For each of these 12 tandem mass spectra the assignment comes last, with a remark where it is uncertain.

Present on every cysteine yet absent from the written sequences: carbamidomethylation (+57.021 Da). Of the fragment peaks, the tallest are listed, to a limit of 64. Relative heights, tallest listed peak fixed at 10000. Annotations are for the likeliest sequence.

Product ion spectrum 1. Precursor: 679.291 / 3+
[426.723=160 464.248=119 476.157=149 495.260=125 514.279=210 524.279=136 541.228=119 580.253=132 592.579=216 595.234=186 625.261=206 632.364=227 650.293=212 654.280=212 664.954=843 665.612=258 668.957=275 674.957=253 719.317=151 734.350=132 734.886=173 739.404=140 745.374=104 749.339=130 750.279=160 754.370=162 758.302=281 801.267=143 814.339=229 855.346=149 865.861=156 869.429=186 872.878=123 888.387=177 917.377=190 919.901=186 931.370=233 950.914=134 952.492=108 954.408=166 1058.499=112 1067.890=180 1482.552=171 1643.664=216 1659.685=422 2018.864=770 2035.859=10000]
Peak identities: {"650.293": "y6+", "814.339": "y14++", "1659.685": "b15+", "865.861": "b16++", "931.370": "b17++", "2035.859": "p+"}
Candidate sequences:
- GFGFITFTNPEHASDAMR plus a calcium ion in place of two protons (+37.947 Da), site not determined	low

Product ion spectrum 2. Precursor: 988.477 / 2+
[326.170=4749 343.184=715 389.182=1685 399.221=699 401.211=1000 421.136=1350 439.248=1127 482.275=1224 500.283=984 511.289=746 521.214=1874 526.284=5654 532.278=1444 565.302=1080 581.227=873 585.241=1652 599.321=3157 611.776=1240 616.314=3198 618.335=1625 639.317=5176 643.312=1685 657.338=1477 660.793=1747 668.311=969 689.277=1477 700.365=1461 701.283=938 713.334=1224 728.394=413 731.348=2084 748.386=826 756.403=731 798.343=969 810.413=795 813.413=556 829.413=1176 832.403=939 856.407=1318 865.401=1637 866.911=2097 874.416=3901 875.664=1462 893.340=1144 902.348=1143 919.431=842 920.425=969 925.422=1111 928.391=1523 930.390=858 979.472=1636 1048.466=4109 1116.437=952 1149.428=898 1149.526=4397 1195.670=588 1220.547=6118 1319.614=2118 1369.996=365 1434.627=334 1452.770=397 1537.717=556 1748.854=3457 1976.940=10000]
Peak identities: {"616.314": "y5+", "731.348": "y6+", "832.403": "y7+", "919.431": "y8+", "1048.466": "y9+", "1149.526": "y10+", "1220.547": "y11+", "1319.614": "y12+", "1537.717": "y14+", "874.416": "y16++", "326.170": "b3+", "439.248": "b4+", "526.284": "b5+", "657.338": "b6+", "756.403": "b7+", "865.401": "y16-H2O++", "639.317": "b6-H2O+", "728.394": "a7+", "979.472": "p-H2O++", "389.182": "internal SMVA", "599.321": "internal PISMVA"}
Candidate sequences:
- DLPISMVATESTN[Deamidated]GHQFK	very high
Protein's organism: Mus musculus

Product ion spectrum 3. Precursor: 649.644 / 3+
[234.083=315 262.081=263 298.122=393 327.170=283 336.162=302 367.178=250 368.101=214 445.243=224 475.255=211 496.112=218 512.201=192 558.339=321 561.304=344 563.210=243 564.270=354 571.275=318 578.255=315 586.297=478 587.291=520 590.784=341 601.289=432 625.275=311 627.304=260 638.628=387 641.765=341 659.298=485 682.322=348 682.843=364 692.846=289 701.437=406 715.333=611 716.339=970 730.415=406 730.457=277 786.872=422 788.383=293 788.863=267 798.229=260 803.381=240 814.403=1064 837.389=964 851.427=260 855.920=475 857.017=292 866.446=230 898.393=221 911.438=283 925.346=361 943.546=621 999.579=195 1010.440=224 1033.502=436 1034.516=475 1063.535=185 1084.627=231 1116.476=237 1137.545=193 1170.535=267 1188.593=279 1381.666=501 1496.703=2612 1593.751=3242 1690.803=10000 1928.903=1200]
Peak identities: {"586.297": "y4+", "715.333": "y5+", "814.403": "y6+", "1381.666": "y11+", "1496.703": "y12+", "1593.751": "y13+", "1690.803": "y14+", "564.270": "y14+++", "788.383": "y13-H2O++", "788.863": "y13-NH3++", "837.389": "y14-NH3++", "336.162": "b3-H2O+", "898.393": "b8-NH3+", "1116.476": "b10-NH3+", "659.298": "internal PPDLVD[Cation:Na]"}
Candidate sequences:
- QQPPDLVDFAVEYFTR plus a sodium ion in place of a proton (+21.982 Da), site not determined	low

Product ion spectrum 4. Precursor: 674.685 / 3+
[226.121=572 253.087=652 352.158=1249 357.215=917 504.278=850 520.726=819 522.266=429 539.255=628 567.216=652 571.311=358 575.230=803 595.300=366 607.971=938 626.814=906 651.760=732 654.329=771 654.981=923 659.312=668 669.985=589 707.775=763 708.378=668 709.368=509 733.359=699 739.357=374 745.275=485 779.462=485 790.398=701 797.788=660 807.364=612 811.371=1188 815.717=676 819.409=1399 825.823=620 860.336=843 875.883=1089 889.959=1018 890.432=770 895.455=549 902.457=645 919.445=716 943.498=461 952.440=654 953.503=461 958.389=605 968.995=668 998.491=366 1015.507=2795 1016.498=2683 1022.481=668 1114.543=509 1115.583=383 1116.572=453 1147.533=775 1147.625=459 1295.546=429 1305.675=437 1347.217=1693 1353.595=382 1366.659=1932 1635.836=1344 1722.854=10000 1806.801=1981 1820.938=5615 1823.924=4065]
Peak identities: {"919.445": "y7+", "1016.498": "y8+", "626.814": "y10++", "1366.659": "y11+", "733.359": "y12++", "1635.836": "y14+", "1722.854": "y15+", "998.491": "y8-H2O+", "902.457": "y16-H2O++", "357.215": "internal VSGL"}
Candidate sequences:
- TVVSGLVNHVPLEQMQN[Deamidated]R	very low
- TVVSGLVNHVPLEQMQ[Deamidated]NR	very low
- TVVSGLVNHVPLEQ[Deamidated]MQNR	very low

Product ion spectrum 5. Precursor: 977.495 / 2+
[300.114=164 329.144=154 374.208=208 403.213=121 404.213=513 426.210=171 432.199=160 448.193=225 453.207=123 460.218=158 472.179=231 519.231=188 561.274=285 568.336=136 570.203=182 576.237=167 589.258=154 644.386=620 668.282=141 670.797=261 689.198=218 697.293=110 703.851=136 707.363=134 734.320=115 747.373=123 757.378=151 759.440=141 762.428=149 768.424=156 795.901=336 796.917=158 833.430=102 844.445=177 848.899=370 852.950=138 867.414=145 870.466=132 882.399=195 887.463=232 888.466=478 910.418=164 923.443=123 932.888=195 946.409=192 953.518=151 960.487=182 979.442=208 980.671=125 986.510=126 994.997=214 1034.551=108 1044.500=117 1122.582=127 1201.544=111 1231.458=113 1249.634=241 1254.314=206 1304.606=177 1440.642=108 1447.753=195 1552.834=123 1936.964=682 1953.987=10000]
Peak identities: {"403.213": "y3+", "644.386": "y5+", "887.463": "y7+", "1034.551": "y8+", "1249.634": "y10+", "795.901": "y13++", "833.430": "b7+", "870.466": "y7-NH3+", "1953.987": "p+"}
Candidate sequences:
- YSLVNQQSFQDIKPMR	moderate

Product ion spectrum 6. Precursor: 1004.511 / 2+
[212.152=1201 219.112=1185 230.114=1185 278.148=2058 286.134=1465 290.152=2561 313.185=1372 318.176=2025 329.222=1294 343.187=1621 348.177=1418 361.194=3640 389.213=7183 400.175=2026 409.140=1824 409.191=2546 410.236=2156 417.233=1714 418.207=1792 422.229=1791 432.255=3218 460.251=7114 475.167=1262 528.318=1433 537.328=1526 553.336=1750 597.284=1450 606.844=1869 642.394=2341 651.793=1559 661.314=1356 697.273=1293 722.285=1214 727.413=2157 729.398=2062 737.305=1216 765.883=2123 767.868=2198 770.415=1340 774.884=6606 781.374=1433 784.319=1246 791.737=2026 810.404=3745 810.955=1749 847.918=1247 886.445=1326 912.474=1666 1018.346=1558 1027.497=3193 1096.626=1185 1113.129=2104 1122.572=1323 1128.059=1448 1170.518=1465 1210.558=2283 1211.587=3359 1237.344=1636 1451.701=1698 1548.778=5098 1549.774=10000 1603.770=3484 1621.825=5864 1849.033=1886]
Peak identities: {"278.148": "y2+", "409.191": "y3+", "1210.558": "y10+", "1451.701": "y12+", "1548.778": "y13+", "774.884": "y13++", "810.404": "y14++", "389.213": "b4+", "460.251": "b5+", "597.284": "y10-NH3++", "661.314": "y11-NH3++", "765.883": "y13-H2O++", "1096.626": "b11-NH3+", "432.255": "a5+", "410.236": "internal APLQ", "475.167": "internal TDEE"}
Candidate sequences:
- AVAFAPLQTLTDEEIMMK	moderate

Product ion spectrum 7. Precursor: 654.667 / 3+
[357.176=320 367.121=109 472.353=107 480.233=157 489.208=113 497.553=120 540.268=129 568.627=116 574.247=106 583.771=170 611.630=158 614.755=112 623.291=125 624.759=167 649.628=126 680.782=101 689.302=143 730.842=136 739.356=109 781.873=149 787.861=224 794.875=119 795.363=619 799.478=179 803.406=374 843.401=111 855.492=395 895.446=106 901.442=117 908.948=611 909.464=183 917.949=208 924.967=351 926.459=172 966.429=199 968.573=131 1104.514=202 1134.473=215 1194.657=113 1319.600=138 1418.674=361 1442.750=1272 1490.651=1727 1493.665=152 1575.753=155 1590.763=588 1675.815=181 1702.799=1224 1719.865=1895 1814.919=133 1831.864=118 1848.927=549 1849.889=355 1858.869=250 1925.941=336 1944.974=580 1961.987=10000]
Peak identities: {"472.353": "y4+", "855.492": "y8+", "968.573": "y9+", "1442.750": "y13+", "803.406": "y14++", "1719.865": "y15+", "1848.927": "y16+", "924.967": "y16++", "357.176": "b3+", "1490.651": "b13+", "1702.799": "b15+", "1831.864": "y16-NH3+", "1961.987": "p+"}
Candidate sequences:
- LENYPIPELGPNDVLLK with a calcium ion in place of two protons (+37.947 Da); the site is not settled	high
Protein's organism: Mus musculus

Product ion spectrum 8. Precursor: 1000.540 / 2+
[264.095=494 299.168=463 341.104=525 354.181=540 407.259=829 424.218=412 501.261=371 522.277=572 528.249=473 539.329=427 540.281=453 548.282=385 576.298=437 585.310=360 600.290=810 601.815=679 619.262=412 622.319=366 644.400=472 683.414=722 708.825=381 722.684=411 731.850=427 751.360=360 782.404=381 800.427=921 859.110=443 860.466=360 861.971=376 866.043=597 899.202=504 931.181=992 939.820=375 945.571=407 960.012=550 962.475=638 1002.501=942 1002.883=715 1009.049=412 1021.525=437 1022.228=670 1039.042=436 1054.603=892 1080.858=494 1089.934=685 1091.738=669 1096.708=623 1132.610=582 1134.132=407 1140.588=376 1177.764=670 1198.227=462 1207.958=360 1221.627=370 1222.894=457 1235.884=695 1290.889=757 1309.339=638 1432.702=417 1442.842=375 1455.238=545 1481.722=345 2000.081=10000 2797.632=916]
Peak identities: no assignments
Candidate sequences: unknown

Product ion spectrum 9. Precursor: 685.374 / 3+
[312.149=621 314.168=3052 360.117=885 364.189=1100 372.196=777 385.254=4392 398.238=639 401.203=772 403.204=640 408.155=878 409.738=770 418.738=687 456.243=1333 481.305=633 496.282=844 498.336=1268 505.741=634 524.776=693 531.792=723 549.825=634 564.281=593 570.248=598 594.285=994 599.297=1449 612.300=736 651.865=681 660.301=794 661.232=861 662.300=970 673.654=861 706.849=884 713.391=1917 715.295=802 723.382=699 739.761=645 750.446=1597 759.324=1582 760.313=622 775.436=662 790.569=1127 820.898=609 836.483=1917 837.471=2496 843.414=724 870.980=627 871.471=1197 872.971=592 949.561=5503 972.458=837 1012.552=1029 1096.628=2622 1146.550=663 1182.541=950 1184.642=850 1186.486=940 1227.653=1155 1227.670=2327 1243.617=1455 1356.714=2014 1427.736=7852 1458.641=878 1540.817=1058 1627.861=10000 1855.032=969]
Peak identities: {"385.254": "y3+", "498.336": "y4+", "836.483": "y7+", "418.738": "y7++", "949.561": "y8+", "1096.628": "y9+", "1227.670": "y10+", "1356.714": "y11+", "1427.736": "y12+", "1540.817": "y13+", "1627.861": "y14+", "870.980": "y15++", "314.168": "b3+", "481.305": "y4-NH3+", "409.738": "y7-H2O++", "496.282": "b5-H2O+", "401.203": "internal SIAE", "408.155": "internal EMF"}
Candidate sequences:
- AELISIAEMFLSNHIPLR	very high
Protein's organism: Mus musculus

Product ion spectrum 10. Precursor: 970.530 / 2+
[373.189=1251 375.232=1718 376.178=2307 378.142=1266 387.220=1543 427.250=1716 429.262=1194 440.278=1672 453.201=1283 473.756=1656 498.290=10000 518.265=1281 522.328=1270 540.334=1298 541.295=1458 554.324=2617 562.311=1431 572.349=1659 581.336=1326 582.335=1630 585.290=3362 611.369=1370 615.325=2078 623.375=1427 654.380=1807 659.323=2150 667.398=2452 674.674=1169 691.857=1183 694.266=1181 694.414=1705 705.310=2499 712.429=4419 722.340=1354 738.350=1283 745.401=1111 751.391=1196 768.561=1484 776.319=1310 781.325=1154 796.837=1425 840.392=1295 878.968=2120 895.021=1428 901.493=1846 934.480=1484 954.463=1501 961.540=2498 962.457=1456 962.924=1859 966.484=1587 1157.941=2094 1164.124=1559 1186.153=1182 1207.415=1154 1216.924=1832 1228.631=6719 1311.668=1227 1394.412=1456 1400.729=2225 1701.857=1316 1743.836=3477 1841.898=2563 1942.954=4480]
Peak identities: {"375.232": "y3+", "901.493": "y8+", "1228.631": "y11+", "1400.729": "y13+", "540.334": "b5+", "611.369": "b6+", "712.429": "b7+", "1311.668": "y12-H2O+", "691.857": "y13-H2O++", "522.328": "b5-H2O+", "694.414": "b7-H2O+", "961.540": "p-H2O++"}
Candidate sequences:
- IALLEATPETPACVVSLR	moderate

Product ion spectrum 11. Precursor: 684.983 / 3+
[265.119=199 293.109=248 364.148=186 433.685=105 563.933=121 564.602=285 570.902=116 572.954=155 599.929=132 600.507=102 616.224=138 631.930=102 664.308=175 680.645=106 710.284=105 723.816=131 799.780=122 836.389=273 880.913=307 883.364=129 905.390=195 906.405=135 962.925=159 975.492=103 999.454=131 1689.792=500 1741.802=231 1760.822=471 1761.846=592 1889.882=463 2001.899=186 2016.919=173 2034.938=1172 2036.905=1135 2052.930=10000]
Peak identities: {"975.492": "y8+", "1689.792": "y14+", "563.933": "y14+++", "1760.822": "y15+", "880.913": "y15++", "1889.882": "y16+", "293.109": "b2+", "364.148": "b3+", "905.390": "b15++", "836.389": "y14-H2O++", "265.119": "a2+", "2052.930": "p+"}
Candidate sequences:
- YEAPVHTEIKECEGKPK + a calcium ion in place of two protons (+37.947 Da) (site open)	low

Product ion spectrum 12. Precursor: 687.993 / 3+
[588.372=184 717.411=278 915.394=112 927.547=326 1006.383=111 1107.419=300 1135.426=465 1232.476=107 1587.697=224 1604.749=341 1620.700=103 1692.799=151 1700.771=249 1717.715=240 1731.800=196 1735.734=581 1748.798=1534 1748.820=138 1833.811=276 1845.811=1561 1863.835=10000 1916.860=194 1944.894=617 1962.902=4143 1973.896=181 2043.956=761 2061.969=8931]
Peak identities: {"588.372": "y5+", "717.411": "y6+", "927.547": "y8+", "1604.749": "y13+", "1748.798": "y15+", "1863.835": "y16+", "1962.902": "y17+", "1006.383": "b9+", "1135.426": "b10+", "1232.476": "b11+", "1587.697": "b14+", "1700.771": "b15+", "1845.811": "y16-H2O+", "1944.894": "y17-H2O+", "2061.969": "p+"}
Candidate sequences:
- VVDGSFFSEEPLELLSQK with a calcium ion in place of two protons (+37.947 Da) (unlocalised)	high
Protein's organism: Mus musculus

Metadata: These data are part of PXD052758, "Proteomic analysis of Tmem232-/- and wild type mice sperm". Sample from Mus musculus. For digestion, trypsin was used. MS used: timsTOF Pro. Fragment peaks have been charge-reduced to 1+ wherever their charge could be determined.